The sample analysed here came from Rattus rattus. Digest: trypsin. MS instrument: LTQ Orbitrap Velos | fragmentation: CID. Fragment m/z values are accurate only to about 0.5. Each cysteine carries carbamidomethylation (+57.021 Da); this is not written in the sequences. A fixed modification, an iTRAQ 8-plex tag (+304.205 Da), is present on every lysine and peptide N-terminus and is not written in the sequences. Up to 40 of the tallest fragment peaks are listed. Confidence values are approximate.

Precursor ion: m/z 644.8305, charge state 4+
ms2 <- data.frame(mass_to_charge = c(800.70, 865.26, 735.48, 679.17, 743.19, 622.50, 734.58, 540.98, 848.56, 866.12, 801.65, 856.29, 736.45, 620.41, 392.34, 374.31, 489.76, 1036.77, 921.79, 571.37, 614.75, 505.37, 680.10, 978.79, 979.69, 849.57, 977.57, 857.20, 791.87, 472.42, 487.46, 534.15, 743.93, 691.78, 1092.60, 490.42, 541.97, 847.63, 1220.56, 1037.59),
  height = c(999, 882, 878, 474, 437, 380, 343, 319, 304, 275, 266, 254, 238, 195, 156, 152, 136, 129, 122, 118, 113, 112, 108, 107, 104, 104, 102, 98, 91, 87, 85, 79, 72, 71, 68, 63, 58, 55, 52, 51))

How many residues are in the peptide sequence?
The peptide is 18 residues long.

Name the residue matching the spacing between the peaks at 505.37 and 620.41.
The two peaks differ by 115.04; this matches aspartate (D), residue mass 115.03.

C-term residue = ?
R, arginine.

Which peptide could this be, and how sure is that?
{"SIDDLEDQLYHQLEQNRR": "confident"}

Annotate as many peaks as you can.
800.70: y12 2+, 865.26: y13 2+, 735.48: b4, 679.17: y10 2+, 743.19: y11 2+, 622.50: y9 2+, 540.98: y8 2+, 848.56: b5, 736.45: b4 M+1, 620.41: b3, 392.34: b1, 1036.77: y16 2+, 921.79: y14 2+, 614.75: y14 3+, 505.37: b2, 849.57: b5 M+1, 977.57: b6, 472.42: y7 2+, 487.46: b2-H2O, 534.15: y12 3+, 691.78: y16 3+, 1092.60: b7, 1220.56: b8